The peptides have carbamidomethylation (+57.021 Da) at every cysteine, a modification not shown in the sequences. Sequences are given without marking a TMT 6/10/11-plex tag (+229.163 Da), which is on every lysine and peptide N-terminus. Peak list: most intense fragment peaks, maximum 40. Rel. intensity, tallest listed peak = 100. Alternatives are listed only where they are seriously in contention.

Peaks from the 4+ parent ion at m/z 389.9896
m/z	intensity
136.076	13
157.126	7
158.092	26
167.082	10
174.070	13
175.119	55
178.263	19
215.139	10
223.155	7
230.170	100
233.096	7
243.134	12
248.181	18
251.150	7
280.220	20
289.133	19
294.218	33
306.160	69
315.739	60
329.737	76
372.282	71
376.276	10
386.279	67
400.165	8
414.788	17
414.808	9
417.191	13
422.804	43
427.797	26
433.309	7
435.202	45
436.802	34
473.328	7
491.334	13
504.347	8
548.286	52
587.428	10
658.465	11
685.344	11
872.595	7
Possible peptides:
- KALTHLEMR [99%]
Modifications: only the fixed ones
Chemical formula: C63[13C]8H123N17[15N]2O17S
Precursor error: +1.2 ppm
Matched intensity: 66%
Bonds covered: 8 of 8
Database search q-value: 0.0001
From protein: Metastasis-associated gene family, member 2 (Mta2, A0A061I8L9)
Location: 618-626
Observed mass: 1555.929 Da
Order not shown by the fragments: none
Annotated peaks:
* 158.092 = y1-NH3
* 175.119 = y1
* 215.139 = internal-LT
* 223.155 = internal-HL-CO
* 230.170 = cleaved tag
* 243.134 = internal-LE
* 251.150 = internal-HL
* 289.133 = y2-NH3
* 294.218 = b1^2+
* 306.160 = y2
* 329.737 = b2^2+
* 386.279 = b3^2+
* 417.191 = y3-H2O
* 427.797 = b4-H2O^2+
* 435.202 = y3
* 436.802 = b4^2+
* 548.286 = y4
* 587.428 = b1
* 658.465 = b2
* 685.344 = y5
* 872.595 = b4

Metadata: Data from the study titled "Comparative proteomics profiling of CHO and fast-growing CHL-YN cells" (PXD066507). The sample originates from Cricetulus griseus. Experimental condition: tmt channels: CHO-K1-IgG cells, CHL-YN-IgG cells, lung tissue (triplicates); fraction: 24. Protease used: trypsin. Data were collected with HCD fragmentation on Orbitrap Fusion Lumos.